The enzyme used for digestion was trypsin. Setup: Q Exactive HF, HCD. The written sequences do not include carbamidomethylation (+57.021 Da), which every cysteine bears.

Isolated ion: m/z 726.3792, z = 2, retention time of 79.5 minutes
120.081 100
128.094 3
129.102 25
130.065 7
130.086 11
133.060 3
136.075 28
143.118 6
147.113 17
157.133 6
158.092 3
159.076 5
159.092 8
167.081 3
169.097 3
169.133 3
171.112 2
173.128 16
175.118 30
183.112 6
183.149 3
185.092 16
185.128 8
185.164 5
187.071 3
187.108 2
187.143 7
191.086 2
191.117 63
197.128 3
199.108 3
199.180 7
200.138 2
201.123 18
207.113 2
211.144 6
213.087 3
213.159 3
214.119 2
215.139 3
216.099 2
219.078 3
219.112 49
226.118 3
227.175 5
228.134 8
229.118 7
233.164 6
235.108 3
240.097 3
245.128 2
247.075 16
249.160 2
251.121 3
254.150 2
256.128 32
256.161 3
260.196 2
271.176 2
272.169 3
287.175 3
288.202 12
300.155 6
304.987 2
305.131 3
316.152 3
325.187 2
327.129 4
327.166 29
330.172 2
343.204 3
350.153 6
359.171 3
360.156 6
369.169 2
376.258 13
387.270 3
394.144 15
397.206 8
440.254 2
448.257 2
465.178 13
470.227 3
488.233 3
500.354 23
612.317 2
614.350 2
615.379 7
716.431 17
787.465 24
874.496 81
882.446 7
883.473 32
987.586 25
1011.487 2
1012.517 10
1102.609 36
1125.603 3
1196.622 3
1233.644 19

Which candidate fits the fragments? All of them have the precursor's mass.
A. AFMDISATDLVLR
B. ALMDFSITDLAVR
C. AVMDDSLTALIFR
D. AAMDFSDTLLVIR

A

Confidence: firm
Fragment ions:
mz,ion
175.118,y1
288.202,y2
387.270,y3
500.354,y4
615.379,y5
716.431,y6
787.465,y7
874.496,y8
987.586,y9
1102.609,y10
1233.644,y11
219.112,b2
350.153,b3
465.178,b4
158.092,y1-NH3
271.176,y2-NH3
191.117,a2
159.076,internal-SA
173.128,internal-IS-CO
183.112,internal-IS-H2O
185.164,internal-LV-CO
201.123,internal-IS
213.159,internal-LV
219.078,internal-MD-CO
229.118,internal-DI
247.075,internal-MD
316.152,internal-DIS
360.156,internal-MDI
394.144,internal-FMD
120.081,imm. F